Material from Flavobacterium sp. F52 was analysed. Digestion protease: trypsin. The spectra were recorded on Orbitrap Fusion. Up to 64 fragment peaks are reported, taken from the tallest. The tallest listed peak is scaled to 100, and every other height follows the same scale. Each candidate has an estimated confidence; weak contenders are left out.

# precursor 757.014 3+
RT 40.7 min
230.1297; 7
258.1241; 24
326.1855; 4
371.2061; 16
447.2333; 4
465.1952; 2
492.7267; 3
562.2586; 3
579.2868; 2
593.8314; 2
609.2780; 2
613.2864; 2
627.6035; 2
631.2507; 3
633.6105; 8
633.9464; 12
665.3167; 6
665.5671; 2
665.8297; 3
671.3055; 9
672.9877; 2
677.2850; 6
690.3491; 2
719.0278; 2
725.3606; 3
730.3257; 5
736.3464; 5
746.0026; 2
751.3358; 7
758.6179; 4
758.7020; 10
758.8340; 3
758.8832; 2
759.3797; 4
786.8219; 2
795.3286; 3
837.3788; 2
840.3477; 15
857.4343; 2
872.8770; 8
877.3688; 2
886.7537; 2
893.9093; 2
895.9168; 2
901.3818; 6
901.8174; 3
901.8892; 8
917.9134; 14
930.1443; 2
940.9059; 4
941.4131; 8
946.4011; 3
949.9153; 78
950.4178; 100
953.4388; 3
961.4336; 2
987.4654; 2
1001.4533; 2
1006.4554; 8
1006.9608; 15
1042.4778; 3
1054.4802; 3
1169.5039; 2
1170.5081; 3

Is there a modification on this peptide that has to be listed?
Yes, the peptide has oxidation on M9.

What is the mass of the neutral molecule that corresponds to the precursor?
2268.020 Da = 3 × (m/z − 1.00728).

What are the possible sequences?
WALPGPMTM[Oxidation]VDTLYDDHYK (strong)

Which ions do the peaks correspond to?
{"a(2)": 230.1297, "b(2)": 258.1241, "b(3)": 371.2061, "y(3)": 447.2333, "y(4)": 562.2586, "int(PGPMTM[Oxidation])": 631.2507, "y(16)+++": 633.6105, "y(16)+++ M+1": 633.9464, "y(17)+++": 671.3055, "y(5)": 677.2850, "parent-NH3+++": 751.3358, "y(12)++": 758.8340, "y(6)": 840.3477, "y(14)++": 872.8770, "y(15)++": 901.3818, "y(15)++ M+1": 901.8892, "y(16)-CH4SO++": 917.9134, "y(16)-H2O++": 940.9059, "y(16)-H2O++ M+1": 941.4131, "y(16)++": 949.9153, "y(16)++ M+1": 950.4178, "y(7)": 953.4388, "b(9)": 1001.4533, "y(17)++": 1006.4554, "y(17)++ M+1": 1006.9608, "y(8)": 1054.4802, "y(9)": 1169.5039, "y(9) M+1": 1170.5081}